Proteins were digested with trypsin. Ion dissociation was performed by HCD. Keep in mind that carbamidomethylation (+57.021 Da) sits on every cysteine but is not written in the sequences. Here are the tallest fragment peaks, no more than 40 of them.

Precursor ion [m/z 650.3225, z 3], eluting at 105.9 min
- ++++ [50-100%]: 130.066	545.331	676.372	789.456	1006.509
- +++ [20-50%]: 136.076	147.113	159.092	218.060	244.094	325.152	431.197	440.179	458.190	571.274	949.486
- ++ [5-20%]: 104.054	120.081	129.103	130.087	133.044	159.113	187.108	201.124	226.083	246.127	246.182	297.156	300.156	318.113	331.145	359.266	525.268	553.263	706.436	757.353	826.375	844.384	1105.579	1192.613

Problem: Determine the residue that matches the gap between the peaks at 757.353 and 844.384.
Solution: The spacing of 87.031 matches serine (S), whose residue mass is 87.032.

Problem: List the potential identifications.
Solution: ENVDIWSVGCIMGELVK
ID confidence: 0.99
Alternatives: n/a

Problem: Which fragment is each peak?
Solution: 104.054 immonium M; 129.103 y1-H2O; 130.087 y1-NH3; 133.044 immonium C(cam); 147.113 y1; 159.092 immonium W; 159.113 int. SV-CO; 187.108 int. SV; 218.060 int. GC; 226.083 b2-H2O; 244.094 b2; 246.182 y2; 300.156 int. GEL; 318.113 int. MGE; 325.152 b3-H2O; 331.145 int. GCI; 359.266 y3; 431.197 int. IMGE; 440.179 b4-H2O; 458.190 b4; 545.331 y5; 553.263 b5-H2O; 571.274 b5; 676.372 y6; 757.353 b6; 789.456 y7; 826.375 b7-H2O; 844.384 b7; 949.486 y8; 1006.509 y9; 1105.579 y10; 1192.613 y11